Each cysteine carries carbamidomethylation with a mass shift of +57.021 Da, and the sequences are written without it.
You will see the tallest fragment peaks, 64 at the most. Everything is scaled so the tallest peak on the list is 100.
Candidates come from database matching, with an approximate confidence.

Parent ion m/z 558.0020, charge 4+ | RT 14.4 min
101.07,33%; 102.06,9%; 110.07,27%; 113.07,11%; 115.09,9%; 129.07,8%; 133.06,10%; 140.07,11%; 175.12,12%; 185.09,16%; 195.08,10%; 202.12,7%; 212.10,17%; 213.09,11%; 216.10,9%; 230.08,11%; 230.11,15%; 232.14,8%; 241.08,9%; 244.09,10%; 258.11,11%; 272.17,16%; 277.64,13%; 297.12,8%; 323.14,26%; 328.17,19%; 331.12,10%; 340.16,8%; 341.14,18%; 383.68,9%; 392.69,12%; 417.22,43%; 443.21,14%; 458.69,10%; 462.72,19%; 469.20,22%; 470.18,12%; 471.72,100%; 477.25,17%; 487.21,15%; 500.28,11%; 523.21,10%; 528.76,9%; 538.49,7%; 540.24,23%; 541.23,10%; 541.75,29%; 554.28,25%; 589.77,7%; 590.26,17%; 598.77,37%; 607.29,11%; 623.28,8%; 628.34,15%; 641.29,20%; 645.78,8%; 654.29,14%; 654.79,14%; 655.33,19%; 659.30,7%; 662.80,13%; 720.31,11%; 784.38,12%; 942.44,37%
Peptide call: QTQEATNDQN(deam)RGTETHGQGR - 75%; or QTQEATNDQNR(cit)GTETHGQGR - 10%; or QTQEATNDQ(deam)NRGTETHGQGR - 5%; or QTQEATN(deam)DQNRGTETHGQGR - 5%
The peaks do not settle the modification site.
Protein: Cornulin (CRNN, Q9UBG3); Precursor neutral mass: 2227.979 Da
Peak identities under the best match: 101.07 [a1], 102.06 [imm(E)], 110.07 [imm(H)], 175.12 [y1], 202.12 [a2], 212.10 [b2-H2O], 213.09 [b2-NH3], 216.10 [internal TN], 230.08 [internal ND], 230.11 [b2], 232.14 [y2], 244.09 [internal DQ], 258.11 [internal QE], 277.64 [y5^2], 328.17 [y6^2], 331.12 [internal TND], 340.16 [b3-H2O], 341.14 [b3-NH3], 383.68 [y7-H2O^2], 392.69 [y7^2], 417.22 [y4], 443.21 [y8^2], 462.72 [y9-H2O^2], 469.20 [b4-H2O], 470.18 [b4-NH3], 471.72 [y9^2], 487.21 [b4], 540.24 [b5-H2O], 541.23 [b5-NH3], 554.28 [y5], 598.77 [y11-NH3^2], 607.29 [y11^2], 641.29 [b6-H2O], 655.33 [y6], 659.30 [b6], 662.80 [y12-NH3^2], 720.31 [y13-NH3^2], 784.38 [y7], 942.44 [y9]

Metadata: Sample origin: Homo sapiens. Digested with trypsin. Peptide fragmentation: HCD.